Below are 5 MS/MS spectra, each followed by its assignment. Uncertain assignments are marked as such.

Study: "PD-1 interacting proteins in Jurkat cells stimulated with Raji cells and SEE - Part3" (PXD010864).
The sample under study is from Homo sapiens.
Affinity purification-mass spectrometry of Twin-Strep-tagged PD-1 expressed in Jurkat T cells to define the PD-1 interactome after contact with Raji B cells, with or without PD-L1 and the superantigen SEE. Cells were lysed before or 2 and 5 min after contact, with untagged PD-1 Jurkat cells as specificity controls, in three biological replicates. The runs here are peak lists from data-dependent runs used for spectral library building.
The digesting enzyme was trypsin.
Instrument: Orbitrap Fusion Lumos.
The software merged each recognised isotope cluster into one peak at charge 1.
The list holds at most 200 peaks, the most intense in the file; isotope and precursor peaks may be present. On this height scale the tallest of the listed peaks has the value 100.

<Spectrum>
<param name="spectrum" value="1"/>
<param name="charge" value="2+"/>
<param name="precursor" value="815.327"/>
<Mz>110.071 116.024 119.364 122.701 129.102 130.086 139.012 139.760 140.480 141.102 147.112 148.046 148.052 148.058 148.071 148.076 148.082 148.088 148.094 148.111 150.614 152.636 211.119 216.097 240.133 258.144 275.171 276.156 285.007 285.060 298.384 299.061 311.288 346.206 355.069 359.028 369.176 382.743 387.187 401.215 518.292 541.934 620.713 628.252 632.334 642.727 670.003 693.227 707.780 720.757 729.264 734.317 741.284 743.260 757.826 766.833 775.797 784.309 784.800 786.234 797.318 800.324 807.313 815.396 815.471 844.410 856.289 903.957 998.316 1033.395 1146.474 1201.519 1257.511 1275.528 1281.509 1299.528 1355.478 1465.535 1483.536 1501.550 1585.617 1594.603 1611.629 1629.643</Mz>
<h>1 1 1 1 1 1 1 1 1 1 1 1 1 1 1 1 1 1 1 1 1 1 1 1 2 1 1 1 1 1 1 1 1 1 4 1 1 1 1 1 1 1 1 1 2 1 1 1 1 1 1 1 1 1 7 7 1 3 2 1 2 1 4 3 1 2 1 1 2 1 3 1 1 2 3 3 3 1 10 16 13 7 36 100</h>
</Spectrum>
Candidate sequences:
1. NTDQASMPDNTAAQK + a calcium ion in place of two protons (+37.947 Da) (site open) | 40%
2. something else | 60%
Observed mass: 1628.639 Da
Peak identities:
147.112: y1
275.171: y2
346.206: y3
518.292: y5
632.334: y6
844.410: y8
707.780: y13++
216.097: b2
786.234: b7
998.316: b9
1355.478: b13
1483.536: b14
129.102: y1-H2O
130.086: y1-NH3
258.144: y2-NH3
1465.535: b14-H2O
1629.643: parent

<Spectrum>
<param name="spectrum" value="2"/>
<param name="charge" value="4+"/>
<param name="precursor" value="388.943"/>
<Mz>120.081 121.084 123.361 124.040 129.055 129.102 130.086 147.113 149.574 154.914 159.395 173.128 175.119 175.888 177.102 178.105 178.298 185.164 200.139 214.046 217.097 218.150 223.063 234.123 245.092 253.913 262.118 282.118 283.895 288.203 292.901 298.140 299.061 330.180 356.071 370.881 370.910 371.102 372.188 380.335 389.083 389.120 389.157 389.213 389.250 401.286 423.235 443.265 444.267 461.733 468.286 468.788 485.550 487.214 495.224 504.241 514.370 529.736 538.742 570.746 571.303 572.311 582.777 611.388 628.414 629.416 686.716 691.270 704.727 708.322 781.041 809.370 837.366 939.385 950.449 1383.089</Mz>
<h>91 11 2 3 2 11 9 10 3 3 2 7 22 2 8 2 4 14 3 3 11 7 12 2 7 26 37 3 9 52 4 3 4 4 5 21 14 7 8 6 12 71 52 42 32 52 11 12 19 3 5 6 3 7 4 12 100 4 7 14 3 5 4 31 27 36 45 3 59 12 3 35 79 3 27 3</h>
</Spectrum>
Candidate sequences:
1. LVSIGAEEIVDGNAK + a calcium ion in place of two protons (+37.947 Da) (site open) | 90%
Protein: Alpha-actinin-4 (ACTN4, O43707)
Position in protein: 126-140
Observed mass: 1551.743 Da
Peak identities:
147.113: y1
218.150: y2
504.241: y5
570.746: y11++
708.322: b7
837.366: b8
950.449: b9
129.102: y1-H2O
130.086: y1-NH3
200.139: y2-H2O
372.188: y4-NH3
487.214: y5-NH3
185.164: a2
809.370: a8

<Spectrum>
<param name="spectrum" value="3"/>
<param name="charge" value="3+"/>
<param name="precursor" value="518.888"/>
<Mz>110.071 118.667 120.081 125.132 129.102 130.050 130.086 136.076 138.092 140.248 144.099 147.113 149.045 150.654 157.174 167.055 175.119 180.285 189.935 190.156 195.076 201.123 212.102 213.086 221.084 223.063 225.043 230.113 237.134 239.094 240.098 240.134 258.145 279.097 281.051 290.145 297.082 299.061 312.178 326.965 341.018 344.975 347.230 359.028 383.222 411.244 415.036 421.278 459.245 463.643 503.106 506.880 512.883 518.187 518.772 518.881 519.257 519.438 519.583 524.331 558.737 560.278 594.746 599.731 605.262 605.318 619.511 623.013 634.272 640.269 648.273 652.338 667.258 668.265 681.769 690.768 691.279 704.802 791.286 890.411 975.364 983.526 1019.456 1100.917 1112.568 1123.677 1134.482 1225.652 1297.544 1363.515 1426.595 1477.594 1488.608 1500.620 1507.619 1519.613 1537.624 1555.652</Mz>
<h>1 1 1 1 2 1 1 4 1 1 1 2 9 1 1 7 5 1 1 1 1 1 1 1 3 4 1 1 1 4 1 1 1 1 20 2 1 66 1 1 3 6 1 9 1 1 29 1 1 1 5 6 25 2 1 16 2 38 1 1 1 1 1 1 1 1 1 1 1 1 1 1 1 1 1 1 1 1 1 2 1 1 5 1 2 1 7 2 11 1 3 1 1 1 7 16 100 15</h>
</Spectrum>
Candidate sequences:
1. QEYDESGPSIVHR with a calcium ion in place of two protons (+37.947 Da); the site is not settled | 40%
2. something else | 60%
Observed mass: 1553.642 Da
Peak identities:
175.119: y1
312.178: y2
411.244: y3
524.331: y4
383.222: y7++
1019.456: y9
1134.482: y10
1297.544: y11
1426.595: y12
690.768: b12++
558.737: y10-H2O++
640.269: y11-H2O++
1363.515: b12-NH3
681.769: b12-H2O++
230.113: a2
512.883: parent-H2O+++
110.071: Imm-H
136.076: Imm-Y

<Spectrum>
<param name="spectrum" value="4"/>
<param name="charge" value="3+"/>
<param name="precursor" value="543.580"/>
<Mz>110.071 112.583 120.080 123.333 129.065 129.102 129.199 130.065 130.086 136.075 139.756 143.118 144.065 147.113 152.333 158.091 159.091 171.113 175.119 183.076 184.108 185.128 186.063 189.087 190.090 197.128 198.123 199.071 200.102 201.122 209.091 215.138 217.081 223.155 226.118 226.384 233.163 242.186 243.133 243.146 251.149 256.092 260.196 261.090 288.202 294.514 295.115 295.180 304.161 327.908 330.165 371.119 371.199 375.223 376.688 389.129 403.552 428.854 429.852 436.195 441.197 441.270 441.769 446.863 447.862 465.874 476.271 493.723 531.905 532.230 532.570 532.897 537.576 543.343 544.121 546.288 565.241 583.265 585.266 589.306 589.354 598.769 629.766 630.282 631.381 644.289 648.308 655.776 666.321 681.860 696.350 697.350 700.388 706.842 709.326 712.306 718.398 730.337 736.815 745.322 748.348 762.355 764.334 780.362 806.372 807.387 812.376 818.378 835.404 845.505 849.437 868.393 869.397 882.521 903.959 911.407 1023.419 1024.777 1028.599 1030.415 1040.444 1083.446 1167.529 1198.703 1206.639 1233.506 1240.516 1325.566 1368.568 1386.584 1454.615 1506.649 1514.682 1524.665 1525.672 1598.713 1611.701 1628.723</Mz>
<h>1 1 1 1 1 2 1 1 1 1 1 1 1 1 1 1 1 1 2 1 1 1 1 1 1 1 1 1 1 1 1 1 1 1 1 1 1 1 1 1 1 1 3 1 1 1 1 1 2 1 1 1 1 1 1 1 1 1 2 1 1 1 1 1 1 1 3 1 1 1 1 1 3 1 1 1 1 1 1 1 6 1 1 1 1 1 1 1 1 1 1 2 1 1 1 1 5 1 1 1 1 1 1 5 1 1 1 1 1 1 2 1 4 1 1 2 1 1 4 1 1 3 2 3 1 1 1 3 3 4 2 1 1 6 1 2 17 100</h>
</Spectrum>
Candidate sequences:
1. NKQEVMISDLEER + a calcium ion in place of two protons (+37.947 Da) (site open) | 40%
2. something else | 60%
Observed mass: 1627.718 Da
Peak identities:
175.119: y1
304.161: y2
546.288: y4
1030.415: y8
565.241: y9++
629.766: y10++
1386.584: y11
1514.682: y12
243.146: b2
371.199: b3
1083.446: b9
598.769: b10++
1325.566: b11
1454.615: b12
158.091: y1-NH3
1240.516: y10-H2O
1368.568: y11-H2O
226.118: b2-NH3
537.576: parent-H2O+++
1628.723: parent

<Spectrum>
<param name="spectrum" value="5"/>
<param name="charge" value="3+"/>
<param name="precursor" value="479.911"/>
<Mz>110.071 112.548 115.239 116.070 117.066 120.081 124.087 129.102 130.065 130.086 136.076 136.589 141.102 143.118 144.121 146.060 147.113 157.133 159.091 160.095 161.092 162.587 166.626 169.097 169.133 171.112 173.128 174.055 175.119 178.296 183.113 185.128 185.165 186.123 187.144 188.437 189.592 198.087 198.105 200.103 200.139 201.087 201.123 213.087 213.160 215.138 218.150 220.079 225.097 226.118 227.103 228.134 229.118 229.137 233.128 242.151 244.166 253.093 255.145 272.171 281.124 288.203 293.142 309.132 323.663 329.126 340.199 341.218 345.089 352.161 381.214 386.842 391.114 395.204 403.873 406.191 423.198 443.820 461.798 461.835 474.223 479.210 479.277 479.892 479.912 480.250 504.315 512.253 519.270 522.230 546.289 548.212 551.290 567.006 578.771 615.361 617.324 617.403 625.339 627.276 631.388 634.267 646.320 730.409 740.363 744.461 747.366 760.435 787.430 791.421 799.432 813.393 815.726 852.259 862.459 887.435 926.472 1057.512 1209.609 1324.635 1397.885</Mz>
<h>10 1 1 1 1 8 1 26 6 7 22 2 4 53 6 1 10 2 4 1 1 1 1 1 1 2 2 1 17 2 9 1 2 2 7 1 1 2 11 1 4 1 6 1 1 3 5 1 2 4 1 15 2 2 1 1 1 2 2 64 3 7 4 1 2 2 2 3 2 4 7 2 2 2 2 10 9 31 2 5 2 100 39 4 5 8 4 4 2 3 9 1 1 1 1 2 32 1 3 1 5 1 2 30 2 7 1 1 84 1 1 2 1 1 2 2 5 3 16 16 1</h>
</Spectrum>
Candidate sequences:
1. LDH[Carbamidomethyl]KFDLMYAK | 70%
2. something else | 30%
Observed mass: 1436.711 Da
Peak identities:
147.113: y1
218.150: y2
381.214: y3
512.253: y4
625.339: y5
740.363: y6
887.435: y7
1209.609: y9
403.873: y9+++
1324.635: y10
229.118: b2
423.198: b3
551.290: b4
813.393: b6
926.472: b7
1057.512: b8
129.102: y1-H2O
130.086: y1-NH3
200.139: y2-H2O
201.123: a2
395.204: a3
479.912: parent+++
110.071: Imm-H
120.081: Imm-F
136.076: Imm-Y
480.250: parent+++ isotope